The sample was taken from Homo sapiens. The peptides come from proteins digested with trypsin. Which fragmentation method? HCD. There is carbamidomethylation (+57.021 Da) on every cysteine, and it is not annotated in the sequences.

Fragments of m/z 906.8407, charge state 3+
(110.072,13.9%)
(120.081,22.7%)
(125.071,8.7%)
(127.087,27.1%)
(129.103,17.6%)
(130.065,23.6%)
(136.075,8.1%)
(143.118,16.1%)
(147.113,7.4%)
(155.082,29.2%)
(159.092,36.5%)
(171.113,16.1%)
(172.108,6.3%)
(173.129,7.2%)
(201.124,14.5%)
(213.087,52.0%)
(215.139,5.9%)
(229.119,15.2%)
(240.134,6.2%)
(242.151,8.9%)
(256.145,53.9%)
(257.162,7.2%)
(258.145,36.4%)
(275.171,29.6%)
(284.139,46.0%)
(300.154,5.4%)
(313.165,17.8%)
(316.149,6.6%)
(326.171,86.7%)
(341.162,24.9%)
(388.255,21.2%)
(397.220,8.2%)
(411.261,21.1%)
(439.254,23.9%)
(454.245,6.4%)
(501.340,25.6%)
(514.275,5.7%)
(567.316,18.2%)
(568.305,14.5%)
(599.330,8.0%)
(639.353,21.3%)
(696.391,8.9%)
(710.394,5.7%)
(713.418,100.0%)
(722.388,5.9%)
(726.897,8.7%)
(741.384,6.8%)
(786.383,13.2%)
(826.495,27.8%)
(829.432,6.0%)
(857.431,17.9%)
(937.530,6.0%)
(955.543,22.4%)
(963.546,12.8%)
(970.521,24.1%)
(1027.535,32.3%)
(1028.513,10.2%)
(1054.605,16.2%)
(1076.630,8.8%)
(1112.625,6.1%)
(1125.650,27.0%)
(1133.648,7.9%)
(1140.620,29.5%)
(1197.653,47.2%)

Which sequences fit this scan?
FGLAHLM(ox)ALGLGPWLAVEIPDLIQK, probability 99%

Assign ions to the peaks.
713.418 (y6+), 326.171 (internal IPD), 256.145 (internal PW-CO), 213.087 (internal PD), 1197.653 (b12+), 284.139 (internal PW), 159.092 (W immonium), 258.145 (y2-NH3+), 1027.535 (b10+), 275.171 (y2+), 1140.620 (b11+), 155.082 (internal GP), 826.495 (y7+), 127.087 (internal GP-CO), 1125.650 (y10+), 501.340 (y4+), 341.162 (internal GPW), 970.521 (b9+), 439.254 (internal VEIP), 120.081 (F immonium), 955.543 (y8+), 639.353 (b6+), 388.255 (y3+), 567.316 (internal PDLIQ), 857.431 (b8+), 129.103 (y1-H2O+), 1054.605 (y9+), 143.118 (internal GL-CO), 171.113 (internal GL), 229.119 (internal VE), 201.124 (internal VE-CO), 110.072 (H immonium), 786.383 (b7+), 963.546 (b10-CH4SO+), 696.391 (y6-NH3+), 242.151 (internal IQ), 1076.630 (b11-CH4SO+), 397.220 (internal PWL), 599.330 (b12++), 1133.648 (b12-CH4SO+), 147.113 (y1+), 257.162 (y2-H2O+), 454.245 (internal LGPW), 1112.625 (a11+), 829.432 (a8+), 937.530 (y8-H2O+), 514.275 (b10++), 300.154 (internal AVE)

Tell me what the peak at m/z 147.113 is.
m/z 147.113: y1+, the last residue (K), charge 1+.

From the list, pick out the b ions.
b6, b7, b8, b9, b10, b11 and b12.

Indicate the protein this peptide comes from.
Ubiquitin-fold modifier-conjugating enzyme 1 (UFC1, Q9Y3C8), residues 132 to 156.

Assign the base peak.
The ion y6+ gives the peak at m/z 713.418; it corresponds to the last 6 residues (PDLIQK), charge 1+.